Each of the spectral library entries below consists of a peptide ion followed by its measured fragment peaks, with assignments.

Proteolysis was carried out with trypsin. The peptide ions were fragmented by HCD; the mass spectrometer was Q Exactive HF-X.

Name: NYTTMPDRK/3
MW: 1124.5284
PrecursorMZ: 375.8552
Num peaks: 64
104.05 348 imm M
107.05 238
110.07 135
119.05 71
120.08 81
129.10 318 y1-H2O+
130.09 185 y1-NH3+
131.95 46
136.07 79
136.08 572 imm Y
146.06 97
147.11 152 y1+
152.11 217 y2++
157.10 192
172.12 136
175.11 69 internal TT-CO
175.12 88
185.09 116 internal PD-CO
191.08 54
192.10 51
203.10 99 internal TT
205.10 208 internal TM-CO
213.09 53 internal PD
216.07 55
217.14 297
218.31 98
233.10 191 internal TM
239.07 69
247.11 53
250.12 321 a2+
258.15 421 y4++
265.13 48
275.11 83
278.12 65 b2+
300.91 90
300.95 88
303.22 146 y2+
323.17 70
323.68 78 y5++
333.19 108
338.49 92
344.50 69
348.16 54
364.50 127
366.87 98
374.20 98 y6++
387.20 138
415.25 64
418.05 95
418.25 100 y3+
424.72 131 y7++
446.16 52
452.75 65
453.25 69
461.28 58
501.27 97
515.30 999 y4+
549.80 121
646.34 210 y5+
647.33 57
668.36 57
747.39 136 y6+
931.04 53
986.52 47
Confidence: confident, 99%

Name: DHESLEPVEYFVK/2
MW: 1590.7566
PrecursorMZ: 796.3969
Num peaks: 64
110.07 52 imm H
120.08 162 imm F
129.10 61 y1-H2O+
130.09 66 y1-NH3+
136.08 147 imm Y
147.11 156 y1+
225.10 134 a2+
228.17 24 y2-H2O+
235.09 56 b2-H2O+
236.07 108
246.18 125 y2+
250.12 21
251.12 56
253.10 999 b2+
267.11 43 internal HE
279.12 29
300.92 24
300.96 22
311.14 26 internal YF
326.18 70 internal EPV
354.15 26 a3+
364.13 106 b3-H2O+
382.14 533 b3+
393.17 44
393.25 110 y3+
451.16 101 b4-H2O+
469.17 177 b4+
489.24 42 internal PVEY
501.32 24
518.74 39 b9++
536.25 26
554.26 41 a5+
556.32 138 y4+
564.25 134 b5-H2O+
582.26 93 b5+
600.27 45 b10++
636.31 47 internal PVEYF
683.31 22 a6+
685.36 78 y5+
693.29 67 b6-H2O+
711.30 286 b6+
730.38 24
735.38 39 internal PVEYFV
738.88 105 y12++
778.88 54
787.39 131 prec-H2O++
818.41 22
881.49 405 y7+
890.43 80
907.43 30 b8+
965.47 21
992.52 50 y8-H2O+
1010.53 156 y8+
1036.47 120 b9+
1037.49 134
1123.62 108 y9+
1199.53 80 b10+
1200.55 66
1210.65 308 y10+
1314.62 32
1321.68 38 y11-H2O+
1339.69 257 y11+
1346.60 51 b11+
1445.66 23
Confidence: confident, 99%